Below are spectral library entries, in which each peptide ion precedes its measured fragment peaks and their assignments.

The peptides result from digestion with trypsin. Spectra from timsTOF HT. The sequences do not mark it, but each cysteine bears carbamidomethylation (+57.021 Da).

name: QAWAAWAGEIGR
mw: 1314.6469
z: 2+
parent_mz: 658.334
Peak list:
319.191 = 5
329.164 = 6
359.130 = 5
369.156 = 16 b3-NH3
386.180 = 26 b3
386.188 = 5 y7-NH3 2+
429.229 = 5 a4
440.187 = 16
440.197 = 34 b4-NH3
457.222 = 14 b4
511.223 = 7
511.233 = 12 b5-NH3
528.256 = 14 b5
531.276 = 9
531.294 = 66 y5
540.363 = 6
550.277 = 8 y10-NH3 2+
558.279 = 5
559.281 = 11
585.303 = 6 y6-NH3
586.270 = 7
602.332 = 93 y6
626.353 = 11
649.329 = 100 precursor-H2O 2+
714.338 = 6 b6
757.395 = 7
788.408 = 70 y7
788.430 = 13
789.396 = 14
811.423 = 5
859.399 = 6
859.443 = 92 y8
860.388 = 7
875.470 = 6
930.479 = 35 y9
931.464 = 5
947.414 = 5
973.462 = 5
1116.557 = 42 y10
1298.650 = 98
1315.651 = 29 precursor
1315.679 = 24
$$$$
Est. probability: 99%

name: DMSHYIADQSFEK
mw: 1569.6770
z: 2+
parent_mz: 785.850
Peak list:
471.165 = 2 b4
619.294 = 1 y10 2+
634.227 = 3 b5
638.316 = 2 y5
747.312 = 1 b6
776.837 = 2 precursor-H2O 2+
824.380 = 2 y7
937.462 = 1 y8
1100.519 = 1 y9
1178.550 = 1
1324.617 = 2 y11
1455.659 = 1 y12
1570.688 = 100 precursor
1571.646 = 1
$$$$
Est. probability: 99%

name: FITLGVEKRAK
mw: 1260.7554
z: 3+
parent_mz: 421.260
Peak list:
272.122 = 4
272.158 = 4
334.666 = 4
374.254 = 4 y3
415.254 = 6 precursor-H2O 3+
428.253 = 5
437.259 = 4
461.778 = 4
474.792 = 4
484.290 = 6
502.348 = 9 y4
502.808 = 5
506.299 = 5
549.348 = 5
558.332 = 6 b10 2+
575.278 = 6
613.376 = 5 b6-H2O
631.384 = 11 b6
631.401 = 12
770.439 = 4
772.466 = 6
780.294 = 23
783.432 = 4
787.476 = 20
787.480 = 24 y7
788.469 = 11
879.363 = 27
900.561 = 21 y8
983.603 = 17 y9-H2O
992.443 = 9
1001.613 = 100 y9
1114.698 = 25 y10
1139.642 = 5
$$$$
Est. probability: 99%

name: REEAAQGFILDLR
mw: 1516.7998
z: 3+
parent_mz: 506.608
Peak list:
288.205 = 29 y2
293.135 = 5
403.226 = 18 y3
415.192 = 15 b3
446.220 = 5
458.236 = 11 a4
486.230 = 21 b4
516.315 = 88 y4
529.272 = 22 a5
557.249 = 7
557.267 = 61 b5
558.280 = 8
574.298 = 12
575.294 = 19
629.396 = 100 y5
629.416 = 7
656.328 = 12
664.451 = 8
674.320 = 7
674.334 = 17
685.326 = 14 b6
685.335 = 11
700.434 = 12
721.469 = 8
725.325 = 17 b7-NH3
742.347 = 67 b7
776.468 = 20 y6
778.472 = 6
780.511 = 10
787.412 = 11
833.490 = 31 y7
844.396 = 5
872.396 = 29 b8-NH3
889.395 = 7
889.415 = 19 b8
961.542 = 6 y8
$$$$
Est. probability: 99%

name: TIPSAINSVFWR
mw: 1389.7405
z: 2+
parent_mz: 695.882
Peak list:
341.217 = 3
361.200 = 1 y2
369.212 = 3 int IPSA
508.272 = 1 y3
570.284 = 1
607.349 = 1
683.370 = 1
707.325 = 1
783.457 = 1
806.388 = 2
808.402 = 5
808.413 = 5 y6
904.463 = 2 y7-NH3
921.489 = 3
921.498 = 3 y7
992.529 = 3 y8
994.527 = 1
1079.564 = 4 y9
1176.617 = 100 y10
1177.598 = 1
$$$$
Est. probability: 99%